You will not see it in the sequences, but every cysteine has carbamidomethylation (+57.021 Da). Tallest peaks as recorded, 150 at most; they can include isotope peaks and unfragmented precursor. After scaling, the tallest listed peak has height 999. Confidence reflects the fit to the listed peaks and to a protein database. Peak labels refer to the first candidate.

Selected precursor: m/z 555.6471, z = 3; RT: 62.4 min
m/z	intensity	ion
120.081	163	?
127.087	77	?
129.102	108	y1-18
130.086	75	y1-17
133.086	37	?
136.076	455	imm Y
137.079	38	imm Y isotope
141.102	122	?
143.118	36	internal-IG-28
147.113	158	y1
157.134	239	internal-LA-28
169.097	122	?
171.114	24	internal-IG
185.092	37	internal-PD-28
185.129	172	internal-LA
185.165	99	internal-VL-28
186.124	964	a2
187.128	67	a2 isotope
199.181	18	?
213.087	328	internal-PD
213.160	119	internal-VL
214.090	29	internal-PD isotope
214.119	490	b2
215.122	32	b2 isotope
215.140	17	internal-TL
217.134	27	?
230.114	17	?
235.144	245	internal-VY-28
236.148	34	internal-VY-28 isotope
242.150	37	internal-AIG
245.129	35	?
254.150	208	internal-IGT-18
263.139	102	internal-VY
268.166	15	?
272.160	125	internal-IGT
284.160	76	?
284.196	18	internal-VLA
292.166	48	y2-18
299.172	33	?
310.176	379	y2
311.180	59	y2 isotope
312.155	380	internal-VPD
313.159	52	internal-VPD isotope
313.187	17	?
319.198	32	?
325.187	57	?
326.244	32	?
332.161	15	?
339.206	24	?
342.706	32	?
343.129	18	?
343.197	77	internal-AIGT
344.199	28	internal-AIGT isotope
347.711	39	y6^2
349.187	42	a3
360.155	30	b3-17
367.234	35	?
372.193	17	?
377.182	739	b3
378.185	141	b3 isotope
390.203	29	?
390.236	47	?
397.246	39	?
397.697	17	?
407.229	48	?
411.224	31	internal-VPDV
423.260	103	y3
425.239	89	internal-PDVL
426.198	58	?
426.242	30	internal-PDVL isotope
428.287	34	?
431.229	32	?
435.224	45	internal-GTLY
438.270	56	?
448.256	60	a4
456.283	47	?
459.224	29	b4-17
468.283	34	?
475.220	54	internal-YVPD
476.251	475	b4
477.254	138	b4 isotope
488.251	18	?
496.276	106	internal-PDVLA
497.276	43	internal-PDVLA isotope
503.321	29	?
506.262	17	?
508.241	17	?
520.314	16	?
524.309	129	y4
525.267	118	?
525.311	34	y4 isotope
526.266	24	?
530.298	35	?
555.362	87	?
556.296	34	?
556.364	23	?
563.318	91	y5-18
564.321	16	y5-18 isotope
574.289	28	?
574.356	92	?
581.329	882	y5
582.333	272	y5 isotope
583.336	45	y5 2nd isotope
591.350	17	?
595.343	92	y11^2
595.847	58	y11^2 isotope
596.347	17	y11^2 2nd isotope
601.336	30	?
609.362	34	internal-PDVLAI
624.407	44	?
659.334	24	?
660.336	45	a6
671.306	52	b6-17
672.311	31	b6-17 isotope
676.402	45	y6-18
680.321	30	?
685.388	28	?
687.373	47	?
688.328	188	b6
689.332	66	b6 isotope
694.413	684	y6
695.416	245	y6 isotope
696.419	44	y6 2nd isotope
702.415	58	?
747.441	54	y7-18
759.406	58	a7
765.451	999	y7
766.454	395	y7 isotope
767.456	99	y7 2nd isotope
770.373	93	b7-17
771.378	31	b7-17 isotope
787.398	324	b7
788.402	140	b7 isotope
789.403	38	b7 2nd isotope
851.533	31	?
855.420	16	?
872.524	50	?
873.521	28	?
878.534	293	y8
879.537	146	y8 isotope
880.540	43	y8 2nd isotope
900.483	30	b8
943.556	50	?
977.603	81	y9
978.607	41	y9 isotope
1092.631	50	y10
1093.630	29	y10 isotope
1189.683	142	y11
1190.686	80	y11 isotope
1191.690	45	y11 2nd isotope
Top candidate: NVYVPDVLAIGTLYK
Confidence: 99%
Calculated monoisotopic mass: 1663.9185 Da | Error: +0.6 ppm | Matched intensity: 85% | Bond coverage: 13 of 14 | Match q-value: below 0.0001 | Organism: Cupriavidus necator

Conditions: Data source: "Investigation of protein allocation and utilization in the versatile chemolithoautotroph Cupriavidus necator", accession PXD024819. Sampled organism(s): Cupriavidus necator H16. Protein cleavage by trypsin. The peptide ions were fragmented by HCD; the mass spectrometer was Q Exactive HF.